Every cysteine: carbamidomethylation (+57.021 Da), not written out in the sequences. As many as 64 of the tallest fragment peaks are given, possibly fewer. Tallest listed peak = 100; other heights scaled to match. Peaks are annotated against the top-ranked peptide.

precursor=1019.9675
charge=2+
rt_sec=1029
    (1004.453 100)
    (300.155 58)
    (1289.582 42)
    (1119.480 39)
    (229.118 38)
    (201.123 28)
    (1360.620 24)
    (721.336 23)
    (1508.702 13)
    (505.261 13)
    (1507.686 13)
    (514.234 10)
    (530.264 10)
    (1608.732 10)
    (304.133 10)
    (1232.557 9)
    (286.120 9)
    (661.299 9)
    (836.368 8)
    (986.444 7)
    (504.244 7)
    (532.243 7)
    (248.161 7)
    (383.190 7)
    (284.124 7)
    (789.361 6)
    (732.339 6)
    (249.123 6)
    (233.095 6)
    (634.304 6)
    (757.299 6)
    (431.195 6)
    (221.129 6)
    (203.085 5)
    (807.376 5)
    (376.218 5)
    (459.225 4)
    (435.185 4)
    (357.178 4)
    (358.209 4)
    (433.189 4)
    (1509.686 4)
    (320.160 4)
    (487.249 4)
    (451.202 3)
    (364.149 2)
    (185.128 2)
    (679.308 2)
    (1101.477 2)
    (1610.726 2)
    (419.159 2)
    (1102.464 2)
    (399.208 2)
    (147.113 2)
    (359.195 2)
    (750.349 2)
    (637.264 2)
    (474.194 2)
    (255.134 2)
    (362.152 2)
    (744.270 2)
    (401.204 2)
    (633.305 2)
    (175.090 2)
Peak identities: 147.113 [y1] | 248.161 [y2] | 376.218 [y3] | 505.261 [y4] | 634.304 [y5] | 721.336 [y6] | 836.368 [y7] | 1004.453 [y9] | 1119.480 [y10] | 1232.557 [y11] | 1289.582 [y12] | 1360.620 [y13] | 1507.686 [y14] | 1608.732 [y15] | 229.118 [b2] | 300.155 [b3] | 431.195 [b4] | 532.243 [b5] | 679.308 [b6] | 750.349 [b7] | 807.376 [b8] | 358.209 [y3-H2O] | 359.195 [y3-NH3] | 487.249 [y4-H2O] | 986.444 [y9-H2O] | 1101.477 [y10-H2O] | 514.234 [b5-H2O] | 661.299 [b6-H2O] | 732.339 [b7-H2O] | 789.361 [b8-H2O] | 201.123 [a2] | 504.244 [a5] | 175.090 [int AM-CO] | 185.128 [int IA] | 203.085 [int AM] | 221.129 [int TF-CO] | 233.095 [int MT] | 249.123 [int TF] | 284.124 [int DPA] | 286.120 [int AMT-H2O] | 304.133 [int AMT] | 320.160 [int TFA] | 357.178 [int AGID] | 383.190 [int GIDP] | 451.202 [int AMTF] | 1102.464 [y10-H2O iso1] | 1508.702 [y14 iso1] | 1509.686 [y14 iso2]
Peptide matches:
1. DIAMTFAGIDPADSEEQTK	99%
PTMs: none
Elemental formula: C86H135N21O34S
Bond coverage: 16 of 18
Protein's organism: Helicobacter pylori
Measured neutral mass: 2037.920 Da

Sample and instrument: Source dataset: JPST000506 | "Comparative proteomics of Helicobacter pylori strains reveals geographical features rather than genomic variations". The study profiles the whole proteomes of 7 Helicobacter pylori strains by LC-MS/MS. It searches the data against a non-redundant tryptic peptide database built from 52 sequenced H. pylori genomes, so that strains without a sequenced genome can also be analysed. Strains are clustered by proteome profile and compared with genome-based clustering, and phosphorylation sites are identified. The sample: organism: Helicobacter pylori. Peptides were generated by digestion with trypsin.